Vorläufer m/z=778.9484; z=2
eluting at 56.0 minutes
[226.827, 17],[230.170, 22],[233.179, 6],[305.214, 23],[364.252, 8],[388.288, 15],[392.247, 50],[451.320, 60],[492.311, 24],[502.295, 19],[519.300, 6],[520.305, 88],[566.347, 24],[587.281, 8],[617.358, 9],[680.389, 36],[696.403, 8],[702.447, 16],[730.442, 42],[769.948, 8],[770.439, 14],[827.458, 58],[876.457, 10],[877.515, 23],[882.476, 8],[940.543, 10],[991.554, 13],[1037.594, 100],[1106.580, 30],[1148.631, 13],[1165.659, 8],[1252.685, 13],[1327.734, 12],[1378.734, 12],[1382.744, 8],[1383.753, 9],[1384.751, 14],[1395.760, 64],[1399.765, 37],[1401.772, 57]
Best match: (tmtpro)-SQPIFNDK(tmtpro) [0.99]
Modifications: a TMTpro tag on the N-terminus and a TMTpro tag on K8
Formula: C58[13C]14H115N13[15N]4O20
Calculated monoisotopic mass: 1555.8855 Da
Mass error: -2.1 ppm
Bond coverage: 7 of 7
Order not fixed by the main ion series: none
Peak identities:
- 1037.594: y6
- 520.305: b2
- 451.320: y1
- 827.458: y4
- 392.247: b1
- 730.442: b4
- 680.389: y3
- 1106.580: b7
- 492.311: a2
- 566.347: y2
- 305.214: whole tag
- 877.515: b5
- 502.295: b2-18
- 702.447: a4
- 770.439: precursor-17(2+)
- 991.554: b6
- 1148.631: y7-17
- 940.543: y5
- 617.358: b3
- 587.281: int PIFND
- 1165.659: y7
- 364.252: a1
- 769.948: precursor-18(2+)
- 519.300: y6(2+)

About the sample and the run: The digesting enzyme was trypsin. Spectra from Orbitrap Fusion Lumos.